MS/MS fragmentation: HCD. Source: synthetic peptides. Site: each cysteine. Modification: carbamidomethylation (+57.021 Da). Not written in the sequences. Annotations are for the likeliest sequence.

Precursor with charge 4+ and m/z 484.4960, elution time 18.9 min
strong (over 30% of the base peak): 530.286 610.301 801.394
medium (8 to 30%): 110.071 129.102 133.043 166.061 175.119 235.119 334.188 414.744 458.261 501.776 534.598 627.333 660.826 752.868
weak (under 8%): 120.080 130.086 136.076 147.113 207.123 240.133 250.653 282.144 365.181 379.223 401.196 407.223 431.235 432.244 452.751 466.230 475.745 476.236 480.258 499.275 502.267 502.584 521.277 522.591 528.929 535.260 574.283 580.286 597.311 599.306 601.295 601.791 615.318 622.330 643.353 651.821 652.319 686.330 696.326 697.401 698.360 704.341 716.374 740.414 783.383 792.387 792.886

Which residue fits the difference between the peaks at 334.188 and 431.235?
The spacing of 97.047 matches proline (P), whose residue mass is 97.053.

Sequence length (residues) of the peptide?
Peptide length = 18 residues.

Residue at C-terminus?
R, that is, arginine.

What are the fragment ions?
[(530.286, "y10^2"), (610.301, "y11^2"), (801.394, "y15^2"), (235.119, "PH internal"), (501.776, "y9^2"), (458.261, "y8^2"), (110.071, "imm. H"), (534.598, "y15^3"), (414.744, "y7^2"), (133.043, "imm. C(cam)"), (752.868, "y14^2"), (334.188, "b3"), (660.826, "y12^2"), (175.119, "y1"), (627.333, "y5-NH3"), (597.311, "b6-H2O"), (499.275, "y4-NH3"), (792.886, "y15-NH3^2"), (601.791, "y11-NH3^2"), (379.223, "y6^2"), (698.360, "b7-H2O"), (704.341, "y13^2"), (792.387, "y15-H2O^2"), (521.277, "y10-H2O^2"), (716.374, "b7"), (207.123, "PH-CO internal"), (740.414, "y6-NH3"), (601.295, "y11-H2O^2"), (282.144, "PPS internal"), (431.235, "b4"), (652.319, "y12-H2O^2 iso1"), (651.821, "y12-H2O^2"), (580.286, "y16^3")]

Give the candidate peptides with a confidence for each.
VPHPPSTCGSSALQGQRR
Assignment confidence: 99%

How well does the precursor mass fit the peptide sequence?
Theoretical m/z = 484.4958, thus error = +0.4 ppm.